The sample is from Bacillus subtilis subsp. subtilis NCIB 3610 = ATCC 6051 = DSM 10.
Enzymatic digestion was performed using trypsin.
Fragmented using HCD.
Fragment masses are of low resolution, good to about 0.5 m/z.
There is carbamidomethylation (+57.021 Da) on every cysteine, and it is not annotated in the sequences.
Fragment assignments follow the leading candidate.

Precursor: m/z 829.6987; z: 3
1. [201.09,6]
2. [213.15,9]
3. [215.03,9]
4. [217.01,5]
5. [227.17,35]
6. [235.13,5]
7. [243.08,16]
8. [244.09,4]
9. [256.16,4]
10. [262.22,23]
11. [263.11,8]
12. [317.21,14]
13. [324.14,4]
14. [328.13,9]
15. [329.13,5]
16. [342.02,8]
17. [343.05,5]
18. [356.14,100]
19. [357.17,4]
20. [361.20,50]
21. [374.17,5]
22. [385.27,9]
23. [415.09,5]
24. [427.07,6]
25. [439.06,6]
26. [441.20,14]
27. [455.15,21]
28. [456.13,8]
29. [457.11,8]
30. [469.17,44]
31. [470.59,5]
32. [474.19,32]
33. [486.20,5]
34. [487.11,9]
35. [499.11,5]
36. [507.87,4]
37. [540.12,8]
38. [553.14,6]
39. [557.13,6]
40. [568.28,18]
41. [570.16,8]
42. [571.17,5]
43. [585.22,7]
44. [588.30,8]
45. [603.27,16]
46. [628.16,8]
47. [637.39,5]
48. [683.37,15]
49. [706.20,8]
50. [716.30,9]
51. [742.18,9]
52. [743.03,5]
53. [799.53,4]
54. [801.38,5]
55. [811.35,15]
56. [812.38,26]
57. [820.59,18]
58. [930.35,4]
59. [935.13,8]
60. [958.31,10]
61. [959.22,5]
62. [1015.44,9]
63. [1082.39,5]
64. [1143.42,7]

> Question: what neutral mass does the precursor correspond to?
2486.074 Da, found by subtracting 1.00728 from the m/z and multiplying the difference by 3.

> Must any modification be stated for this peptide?
No.

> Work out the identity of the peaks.
227.17 [y2], 820.59 [y9], 1082.39 [y11], 256.16 [b2], 486.20 [b4], 958.31 [b9], 1015.44 [b10], 1143.42 [b11], 935.13 [b18 2+], 469.17 [b4-NH3], 811.35 [b8-H2O], 812.38 [b8-NH3], 385.27 [y4 or b3], 959.22 [b9 isotope]

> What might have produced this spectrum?
1. VRETAANSEGQFDFDGGSYASAAH | almost certain, 99%

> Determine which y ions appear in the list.
y2, y9 and y11.

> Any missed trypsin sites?
Uncut after R2; total 1.

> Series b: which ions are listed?
b2, b4, b9, b10, b11 and b18.